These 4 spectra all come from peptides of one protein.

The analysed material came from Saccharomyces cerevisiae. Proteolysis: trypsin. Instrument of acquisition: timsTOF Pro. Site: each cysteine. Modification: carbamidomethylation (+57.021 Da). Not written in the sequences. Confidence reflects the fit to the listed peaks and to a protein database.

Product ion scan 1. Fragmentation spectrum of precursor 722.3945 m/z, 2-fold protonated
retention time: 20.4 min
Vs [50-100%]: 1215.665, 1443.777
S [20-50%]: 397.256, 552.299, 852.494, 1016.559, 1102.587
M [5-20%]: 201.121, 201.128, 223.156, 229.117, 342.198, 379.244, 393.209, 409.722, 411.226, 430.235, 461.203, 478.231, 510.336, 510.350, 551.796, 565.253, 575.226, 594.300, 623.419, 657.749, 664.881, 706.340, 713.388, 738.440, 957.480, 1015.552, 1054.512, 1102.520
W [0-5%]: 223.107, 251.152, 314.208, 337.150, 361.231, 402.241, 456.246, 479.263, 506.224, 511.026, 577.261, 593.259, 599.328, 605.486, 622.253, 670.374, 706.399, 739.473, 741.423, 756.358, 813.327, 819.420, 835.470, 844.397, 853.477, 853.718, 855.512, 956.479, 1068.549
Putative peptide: DIISYNDIIHLK (99%)
Annotation: a2 (201.121) | b2 (229.117) | a3 (314.208) | b3 (342.198) | y3-H2O (379.244) | y3 (397.256) | b4-H2O (411.226) | internal-NDII (456.246) | internal-ISYN (478.231) | internal-YNDI (506.224) | y4 (510.336) | y9++ (551.796) | y10-H2O++ (599.328) | y5 (623.419) | y11++ (664.881) | b6 (706.340) | precursor-H2O++ (713.388) | y6 (738.440) | y7-NH3 (835.470) | y7 (852.494) | y8 (1015.552) | y9 (1102.587) | y10 (1215.665) | precursor (1443.777)

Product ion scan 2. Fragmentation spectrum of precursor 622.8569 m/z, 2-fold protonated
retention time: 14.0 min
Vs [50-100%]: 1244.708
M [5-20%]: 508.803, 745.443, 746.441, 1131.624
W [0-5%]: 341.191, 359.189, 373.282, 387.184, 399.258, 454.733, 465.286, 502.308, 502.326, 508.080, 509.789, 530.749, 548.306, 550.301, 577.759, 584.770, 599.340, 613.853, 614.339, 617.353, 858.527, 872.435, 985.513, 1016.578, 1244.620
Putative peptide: IDSAIKDELIK (99%)
Annotation: a4 (359.189) | y3 (373.282) | b4 (387.184) | y8++ (465.286) | y4 (502.326) | y9++ (508.803) | y5-H2O (599.340) | precursor-H2O++ (613.853) | precursor-NH3++ (614.339) | y5 (617.353) | y6 (745.443) | y7 (858.527) | b8 (872.435) | b9 (985.513) | y10 (1131.624) | precursor (1244.708)

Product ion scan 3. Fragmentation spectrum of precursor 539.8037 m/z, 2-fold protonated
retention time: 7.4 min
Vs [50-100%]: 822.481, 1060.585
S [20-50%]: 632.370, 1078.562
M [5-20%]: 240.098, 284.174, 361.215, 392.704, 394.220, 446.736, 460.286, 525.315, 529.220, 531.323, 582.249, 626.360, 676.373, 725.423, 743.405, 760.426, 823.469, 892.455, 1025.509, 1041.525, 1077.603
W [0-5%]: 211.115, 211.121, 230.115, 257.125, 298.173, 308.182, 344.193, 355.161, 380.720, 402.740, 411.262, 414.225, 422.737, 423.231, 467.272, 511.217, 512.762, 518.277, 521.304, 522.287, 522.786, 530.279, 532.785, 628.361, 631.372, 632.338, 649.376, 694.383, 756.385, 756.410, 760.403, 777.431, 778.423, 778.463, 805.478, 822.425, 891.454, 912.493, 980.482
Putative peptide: QQPVTLQHK (99%)
Annotation: b2-NH3 (240.098) | b2 (257.125) | y2 (284.174) | y3-H2O (394.220) | y7-H2O++ (402.740) | internal-PVTL (411.262) | y4 (525.315) | y5 (626.360) | b6-H2O (649.376) | internal-PVTLQH (676.373) | y6 (725.423) | b7-H2O (777.431) | y7 (822.481)
Another precursor seems to contribute: ESTQTAVVSR/2 at m/z 539.28, with y4 (460.286) | y5 (531.323) | y6 (632.370) | y7 (760.426)

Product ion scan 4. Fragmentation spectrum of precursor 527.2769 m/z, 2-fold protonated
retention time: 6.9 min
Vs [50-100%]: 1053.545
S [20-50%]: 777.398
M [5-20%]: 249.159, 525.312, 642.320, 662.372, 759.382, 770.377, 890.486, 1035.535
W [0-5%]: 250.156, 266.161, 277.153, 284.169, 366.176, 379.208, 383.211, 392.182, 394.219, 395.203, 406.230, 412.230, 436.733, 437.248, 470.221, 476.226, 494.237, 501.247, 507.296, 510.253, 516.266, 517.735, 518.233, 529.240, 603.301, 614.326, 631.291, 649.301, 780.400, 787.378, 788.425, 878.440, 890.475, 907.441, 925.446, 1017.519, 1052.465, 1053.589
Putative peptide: YIDHLQHK (99%)
Annotation: a2 (249.159) | y2-H2O (266.161) | b2 (277.153) | y2 (284.169) | internal-IDH (366.176) | internal-HLQ (379.208) | b3 (392.182) | y3-H2O (394.219) | y3-NH3 (395.203) | y3 (412.230) | y7-H2O++ (436.733) | internal-DHLQ (494.237) | a4 (501.247) | internal-HLQH (516.266) | y4 (525.312) | b4 (529.240) | a5 (614.326) | b5 (642.320) | y5 (662.372) | y6-H2O (759.382) | b6 (770.377) | y6 (777.398) | y7 (890.486) | b7 (907.441) | precursor (1053.545)

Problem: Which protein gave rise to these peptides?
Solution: Nucleoporin NUP170 (NUP170, P38181).